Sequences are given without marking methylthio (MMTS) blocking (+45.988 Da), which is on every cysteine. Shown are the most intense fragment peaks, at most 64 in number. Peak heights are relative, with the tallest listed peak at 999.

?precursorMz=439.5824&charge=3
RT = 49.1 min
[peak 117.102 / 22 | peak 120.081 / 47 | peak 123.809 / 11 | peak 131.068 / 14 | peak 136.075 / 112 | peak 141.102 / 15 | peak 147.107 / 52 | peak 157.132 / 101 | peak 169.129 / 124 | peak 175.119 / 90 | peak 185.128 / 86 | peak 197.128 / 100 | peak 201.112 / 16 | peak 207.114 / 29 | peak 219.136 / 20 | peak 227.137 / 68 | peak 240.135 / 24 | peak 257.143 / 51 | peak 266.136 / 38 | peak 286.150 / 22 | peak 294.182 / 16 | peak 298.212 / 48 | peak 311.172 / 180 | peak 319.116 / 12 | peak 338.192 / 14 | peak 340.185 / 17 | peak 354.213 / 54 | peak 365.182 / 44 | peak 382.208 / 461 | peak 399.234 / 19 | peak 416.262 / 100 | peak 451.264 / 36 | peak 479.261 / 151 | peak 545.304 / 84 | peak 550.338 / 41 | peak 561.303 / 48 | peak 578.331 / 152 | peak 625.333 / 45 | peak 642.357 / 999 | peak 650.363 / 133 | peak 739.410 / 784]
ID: PVNAPVPPELQR
Estimated confidence: 0.99
PTMs: none
Chemical formula: C59H97N17O17
Error: +0.4 ppm
Share of listed intensity explained: 77%
Bond coverage: 9 of 11
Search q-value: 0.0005
Measured neutral mass: 1315.725 Da
Marked peaks:
[peak 117.102 / 22 (none) | peak 120.081 / 47 (none) | peak 123.809 / 11 (none) | peak 131.068 / 14 (none) | peak 136.075 / 112 (none) | peak 141.102 / 15 (none) | peak 147.107 / 52 (none) | peak 157.132 / 101 (none) | peak 169.129 / 124 (none) | peak 175.119 / 90 (y1+) | peak 185.128 / 86 (none) | peak 197.128 / 100 (b2+) | peak 201.112 / 16 (none) | peak 207.114 / 29 (none) | peak 219.136 / 20 (none) | peak 227.137 / 68 (none) | peak 240.135 / 24 (none) | peak 257.143 / 51 (none) | peak 266.136 / 38 (none) | peak 286.150 / 22 (y2-NH3+) | peak 294.182 / 16 (int PVP) | peak 298.212 / 48 (none) | peak 311.172 / 180 (b3+) | peak 319.116 / 12 (none) | peak 338.192 / 14 (none) | peak 340.185 / 17 (int PEL) | peak 354.213 / 54 (a4+) | peak 365.182 / 44 (b4-NH3+) | peak 382.208 / 461 (b4+) | peak 399.234 / 19 (y3-NH3+) | peak 416.262 / 100 (y3+) | peak 451.264 / 36 (a5+) | peak 479.261 / 151 (b5+) | peak 545.304 / 84 (y4+) | peak 550.338 / 41 (a6+) | peak 561.303 / 48 (b6-NH3+) | peak 578.331 / 152 (b6+) | peak 625.333 / 45 (y5-NH3+) | peak 642.357 / 999 (y5+) | peak 650.363 / 133 (none) | peak 739.410 / 784 (y6+)]

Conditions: The sample material stems from Acipenser baerii. The proteins were cleaved with trypsin. MS instrument: Orbitrap Exploris 480.